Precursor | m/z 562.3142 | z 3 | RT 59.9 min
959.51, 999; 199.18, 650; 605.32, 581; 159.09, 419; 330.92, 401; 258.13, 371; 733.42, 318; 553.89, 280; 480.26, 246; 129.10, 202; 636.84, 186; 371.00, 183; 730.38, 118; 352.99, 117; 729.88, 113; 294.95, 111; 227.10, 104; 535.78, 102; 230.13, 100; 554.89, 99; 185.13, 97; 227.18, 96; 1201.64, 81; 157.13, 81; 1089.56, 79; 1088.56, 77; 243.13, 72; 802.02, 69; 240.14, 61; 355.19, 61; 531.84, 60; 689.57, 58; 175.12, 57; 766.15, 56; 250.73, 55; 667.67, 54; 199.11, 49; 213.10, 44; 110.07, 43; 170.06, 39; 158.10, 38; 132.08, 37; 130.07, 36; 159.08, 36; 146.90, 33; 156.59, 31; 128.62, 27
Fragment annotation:
959.51: y7
199.18: a2
605.32: y4
159.09: W immonium
258.13: int. WA
733.42: y5
480.26: y7++
636.84: y10++
730.38: y11++ 13C
729.88: y11++
227.10: int. EP
535.78: y8-H2O++
230.13: int. WA-CO
185.13: int. AL
227.18: b2
1201.64: y9
157.13: int. AL-CO
1089.56: y8 13C
1088.56: y8
243.13: int. LE
175.12: y1
199.11: int. EP-CO
Peptide: LLWALEPEKPFWR [99%]
PTMs: none
Calculated mass: 1683.9137 Da
Bond coverage: 8 of 12
Source protein: Peroxisomal succinyl-coenzyme A thioesterase (ACOT4, Q8N9L9)
Protein positions: 80-92
Order taken from the database: P7-E8, P10-W12

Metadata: The sample was sourced from Homo sapiens. Which fragmentation method? HCD.